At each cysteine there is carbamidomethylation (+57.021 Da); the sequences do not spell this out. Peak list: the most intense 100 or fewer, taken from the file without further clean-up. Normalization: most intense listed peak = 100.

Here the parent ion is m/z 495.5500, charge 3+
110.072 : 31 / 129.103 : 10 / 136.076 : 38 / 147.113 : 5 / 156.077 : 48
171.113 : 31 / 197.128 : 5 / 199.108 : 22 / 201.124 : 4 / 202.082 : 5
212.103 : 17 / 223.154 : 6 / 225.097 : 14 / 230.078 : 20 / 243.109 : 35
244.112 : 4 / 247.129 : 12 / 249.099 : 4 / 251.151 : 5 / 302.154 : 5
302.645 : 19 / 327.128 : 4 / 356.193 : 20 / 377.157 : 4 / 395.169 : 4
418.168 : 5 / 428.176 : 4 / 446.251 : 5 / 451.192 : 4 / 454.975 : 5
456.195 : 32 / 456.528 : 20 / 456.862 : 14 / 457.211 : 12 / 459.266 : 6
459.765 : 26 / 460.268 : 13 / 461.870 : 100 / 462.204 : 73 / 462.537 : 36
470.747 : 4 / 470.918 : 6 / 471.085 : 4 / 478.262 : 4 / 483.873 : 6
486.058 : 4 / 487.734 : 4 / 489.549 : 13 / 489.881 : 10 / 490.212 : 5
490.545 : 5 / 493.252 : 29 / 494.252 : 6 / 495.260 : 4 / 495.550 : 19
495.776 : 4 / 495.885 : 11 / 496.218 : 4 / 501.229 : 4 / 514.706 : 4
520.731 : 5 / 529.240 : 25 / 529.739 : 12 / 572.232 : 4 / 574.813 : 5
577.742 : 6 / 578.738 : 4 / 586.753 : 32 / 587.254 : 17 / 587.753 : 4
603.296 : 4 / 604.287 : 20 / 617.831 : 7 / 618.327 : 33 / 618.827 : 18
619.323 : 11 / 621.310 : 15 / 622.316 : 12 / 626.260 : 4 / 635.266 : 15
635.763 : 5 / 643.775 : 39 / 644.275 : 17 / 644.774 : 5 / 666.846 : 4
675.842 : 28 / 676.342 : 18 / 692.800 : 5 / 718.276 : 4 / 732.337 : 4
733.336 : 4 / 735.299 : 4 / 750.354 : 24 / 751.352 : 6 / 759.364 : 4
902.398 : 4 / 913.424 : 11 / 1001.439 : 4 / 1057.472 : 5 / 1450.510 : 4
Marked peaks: 156.077 y1, 243.109 y2, 356.193 y3, 493.252 y4, 247.129 y4^2+, 621.310 y5, 750.354 y6, 913.424 y7, 457.211 y7^2+, 1057.472 y9, 529.240 y9^2+, 586.753 y10^2+, 643.775 y11^2+, 461.870 y12^3+, 199.108 b2, 428.176 b4, 572.232 b6, 735.299 b7, 225.097 y2-H2O, 603.296 y5-H2O, 604.287 y5-NH3, 302.154 y5-H2O^2+, 302.645 y5-NH3^2+, 732.337 y6-H2O, 520.731 y9-NH3^2+, 577.742 y10-H2O^2+, 635.266 y11-NH3^2+, 171.113 a2, 489.549 p-H2O^3+, 495.550 p^3+, 201.124 internal IS, 202.082 internal ND-CO, 212.103 internal PN, 223.154 internal HI-CO, 230.078 internal ND, 251.151 internal HI, 327.128 internal PND, 377.157 internal EQH-H2O, 395.169 internal EQH, 110.072 Imm-H, 136.076 Imm-Y, 244.112 y2 13C, 462.204 y12^3+ 13C, 462.537 y12^3+ 13C2, 489.881 p-H2O^3+ 13C, 490.212 p-H2O^3+ 13C2, 490.545 p-H2O^3+ 13C3, 494.252 y4 13C, 495.260 y4 13C2, 495.885 p^3+ 13C, 496.218 p^3+ 13C2, 529.739 y9^2+ 13C, 587.254 y10^2+ 13C, 587.753 y10^2+ 13C2, 622.316 y5 13C, 635.763 y11-NH3^2+ 13C, 644.275 y11^2+ 13C, 644.774 y11^2+ 13C2, 751.352 y6 13C
Best match: TPNDGSYEQHISH - 90%
Modified residues: none
Formula: C62H89N19O24
Backbone bonds with an ion: 11 of 12
Taxon: Homo sapiens
Neutral mass: 1483.628 Da

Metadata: The sample material stems from Homo sapiens. The data were collected using HCD fragmentation.